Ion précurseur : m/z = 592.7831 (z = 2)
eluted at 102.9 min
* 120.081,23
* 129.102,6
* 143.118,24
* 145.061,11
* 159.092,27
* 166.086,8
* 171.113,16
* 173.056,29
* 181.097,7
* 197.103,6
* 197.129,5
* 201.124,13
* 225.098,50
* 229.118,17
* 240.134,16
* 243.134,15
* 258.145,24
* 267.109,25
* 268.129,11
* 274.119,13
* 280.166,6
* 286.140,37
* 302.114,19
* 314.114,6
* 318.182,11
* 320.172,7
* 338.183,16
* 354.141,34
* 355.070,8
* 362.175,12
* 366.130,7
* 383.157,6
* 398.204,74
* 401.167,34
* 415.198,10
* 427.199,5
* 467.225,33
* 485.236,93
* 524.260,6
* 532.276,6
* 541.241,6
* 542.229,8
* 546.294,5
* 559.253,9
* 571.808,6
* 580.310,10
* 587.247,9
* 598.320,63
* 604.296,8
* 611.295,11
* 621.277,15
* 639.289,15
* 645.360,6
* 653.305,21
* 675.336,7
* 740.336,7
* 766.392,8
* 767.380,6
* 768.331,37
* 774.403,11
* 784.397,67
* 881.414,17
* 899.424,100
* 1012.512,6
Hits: {"DGLDWLSHEL": "99%"}
Modified residues: none; Elemental formula: C53H77N13O18; Calculated mass: 1183.5510 Da; Share of listed intensity explained: 76%; Protein match: ADP-ribosylation factor 5 (ARF5, P84085); Protein positions: 168-177; Organism: Homo sapiens; Measured neutral mass: 1183.552 Da; Order not fixed by the main ion series: D1-G2, H8-L10
Ion assignments:
899.42 y7
485.24 y4
398.20 y3
784.40 y6
598.32 y5
225.10 internal-SH
286.14 b3
354.14 internal-SHE
401.17 b4
467.23 y4-H2O
173.06 b2
159.09 imm W
267.11 internal-HE
143.12 internal-GL-CO
258.15 a3
302.11 internal-DW
229.12 internal-LD
881.41 y7-H2O
338.18 internal-LSH
171.11 internal-GL
243.13 y2-H2O
274.12 internal-DW-CO
201.12 internal-LS
268.13 b3-H2O
145.06 a2
580.31 y5-H2O
415.20 internal-LDW
587.25 b5
559.25 a5
766.39 y6-H2O
320.17 internal-LSH-H2O
524.26 internal-WLSH
197.10 internal-SH-CO
1012.51 y8
383.16 b4-H2O

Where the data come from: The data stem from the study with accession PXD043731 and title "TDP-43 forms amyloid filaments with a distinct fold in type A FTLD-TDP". The sample comes from Homo sapiens. Digested with chymotrypsin. MS/MS on Orbitrap Eclipse, fragmentation by HCD.